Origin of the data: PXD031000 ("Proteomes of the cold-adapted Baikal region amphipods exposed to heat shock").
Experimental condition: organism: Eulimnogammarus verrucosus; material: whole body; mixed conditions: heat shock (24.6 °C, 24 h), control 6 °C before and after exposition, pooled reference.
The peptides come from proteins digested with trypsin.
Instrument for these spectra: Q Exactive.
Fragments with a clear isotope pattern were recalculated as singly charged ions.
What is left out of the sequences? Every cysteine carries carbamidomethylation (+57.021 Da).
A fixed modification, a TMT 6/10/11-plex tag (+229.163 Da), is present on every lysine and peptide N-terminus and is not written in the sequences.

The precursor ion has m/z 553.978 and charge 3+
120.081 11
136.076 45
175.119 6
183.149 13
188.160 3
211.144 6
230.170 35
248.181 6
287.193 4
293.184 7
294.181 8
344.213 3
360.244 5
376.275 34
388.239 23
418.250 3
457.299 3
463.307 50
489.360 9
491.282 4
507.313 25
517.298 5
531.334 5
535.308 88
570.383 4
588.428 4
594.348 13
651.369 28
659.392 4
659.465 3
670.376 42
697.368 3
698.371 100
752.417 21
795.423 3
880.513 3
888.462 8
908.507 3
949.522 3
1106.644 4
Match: GTFYPLTGMSK
Chance of being right: 0.99
Calculated mass: 1658.9108 Da; Intensity explained: 86%; Bonds covered: 10 of 10; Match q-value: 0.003
Ions assigned:
120.081 11 immonium F
136.076 45 immonium Y
175.119 6 ?
183.149 13 int(PL-CO)
188.160 3 ?
211.144 6 int(PL)
230.170 35 intact tag
248.181 6 ?
287.193 4 b1
293.184 7 ?
294.181 8 ?
344.213 3 ?
360.244 5 a2
376.275 34 y1
388.239 23 b2
418.250 3 ?
457.299 3 ?
463.307 50 y2
489.360 9 ?
491.282 4 ?
507.313 25 a3
517.298 5 b3-H2O
531.334 5 ?
535.308 88 b3
570.383 4 ?
588.428 4 ?
594.348 13 y3
651.369 28 y4
659.392 4 ?
659.465 3 ?
670.376 42 a4
697.368 3 ?
698.371 100 b4
752.417 21 y5
795.423 3 b5
880.513 3 a6
888.462 8 ?
908.507 3 b6
949.522 3 ?
1106.644 4 ?